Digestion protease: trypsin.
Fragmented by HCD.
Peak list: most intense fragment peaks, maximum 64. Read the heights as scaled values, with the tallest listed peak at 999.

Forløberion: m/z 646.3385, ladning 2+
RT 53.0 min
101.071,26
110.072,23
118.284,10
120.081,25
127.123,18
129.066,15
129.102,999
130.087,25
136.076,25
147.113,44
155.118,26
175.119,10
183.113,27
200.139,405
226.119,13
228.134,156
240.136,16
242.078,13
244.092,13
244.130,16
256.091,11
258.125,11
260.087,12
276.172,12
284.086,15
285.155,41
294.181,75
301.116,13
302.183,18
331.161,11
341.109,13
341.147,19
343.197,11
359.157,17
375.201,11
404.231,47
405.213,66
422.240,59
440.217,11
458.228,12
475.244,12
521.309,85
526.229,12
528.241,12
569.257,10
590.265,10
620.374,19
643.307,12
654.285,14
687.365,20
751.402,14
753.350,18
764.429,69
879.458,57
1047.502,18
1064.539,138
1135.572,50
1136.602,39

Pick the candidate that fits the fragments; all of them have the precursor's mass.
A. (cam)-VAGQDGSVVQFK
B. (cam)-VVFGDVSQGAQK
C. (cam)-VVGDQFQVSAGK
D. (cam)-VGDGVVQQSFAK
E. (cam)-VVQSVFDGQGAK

(cam)-VAGQDGSVVQFK, labeled A.

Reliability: 85%
Identified fragments:
147.113,y1
294.181,y2
422.240,y3
521.309,y4
620.374,y5
764.429,y7
879.458,y8
1064.539,y10
1135.572,y11
228.134,b2
285.155,b3
528.241,b5
130.087,y1-NH3
276.172,y2-H2O
404.231,y3-H2O
405.213,y3-NH3
1047.502,y10-NH3
654.285,b7-H2O
753.350,b8-H2O
129.102,a1
200.139,a2
129.066,internal AG
226.119,internal GSV-H2O
242.078,internal DGS-H2O
244.092,internal QD
244.130,internal GSV
260.087,internal DGS
301.116,internal GQD
343.197,internal GSVV
359.157,internal DGSV
375.201,internal VQF
101.071,Imm-Q
120.081,Imm-F